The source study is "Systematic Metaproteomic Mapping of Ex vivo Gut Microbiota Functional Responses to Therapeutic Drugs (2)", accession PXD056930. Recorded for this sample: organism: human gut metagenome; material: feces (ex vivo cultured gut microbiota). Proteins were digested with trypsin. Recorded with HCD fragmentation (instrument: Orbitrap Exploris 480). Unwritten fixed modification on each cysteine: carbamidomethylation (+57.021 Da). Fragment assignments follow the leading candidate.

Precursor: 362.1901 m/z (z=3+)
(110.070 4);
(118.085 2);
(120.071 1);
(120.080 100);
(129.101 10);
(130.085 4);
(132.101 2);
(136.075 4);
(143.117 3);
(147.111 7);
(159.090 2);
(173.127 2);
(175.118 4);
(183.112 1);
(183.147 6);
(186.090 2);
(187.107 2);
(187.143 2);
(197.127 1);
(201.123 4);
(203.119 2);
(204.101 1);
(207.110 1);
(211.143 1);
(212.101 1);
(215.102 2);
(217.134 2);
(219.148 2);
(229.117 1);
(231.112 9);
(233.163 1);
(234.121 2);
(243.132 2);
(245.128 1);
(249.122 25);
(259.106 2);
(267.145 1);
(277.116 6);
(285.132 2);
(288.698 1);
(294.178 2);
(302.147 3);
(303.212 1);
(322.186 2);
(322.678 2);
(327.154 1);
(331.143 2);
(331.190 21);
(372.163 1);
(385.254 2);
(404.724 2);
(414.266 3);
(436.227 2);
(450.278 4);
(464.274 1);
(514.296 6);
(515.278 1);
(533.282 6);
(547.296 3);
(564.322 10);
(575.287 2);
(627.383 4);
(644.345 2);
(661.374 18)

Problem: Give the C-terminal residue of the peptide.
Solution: Lysine, K.

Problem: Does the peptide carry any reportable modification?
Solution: Modifications to report: none.

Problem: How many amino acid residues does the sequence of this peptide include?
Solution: 8 residues in total.

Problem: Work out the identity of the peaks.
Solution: y1+ at 147.111, y2+ at 303.212, y3+ at 450.278, y4+ at 564.322, y5+ at 661.374, y5++ at 331.190, y6++ at 404.724, b2+ at 277.116, y1-H2O+ at 129.101, y1-NH3+ at 130.085, y4-NH3+ at 547.296, y5-NH3+ at 644.345, y5-NH3++ at 322.678, b2-H2O+ at 259.106, a2+ at 249.122, int PN at 212.101, int FP-CO at 217.134, int FP at 245.128, immonium F at 120.080

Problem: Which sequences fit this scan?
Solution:
  FEFPNFRK | 0.99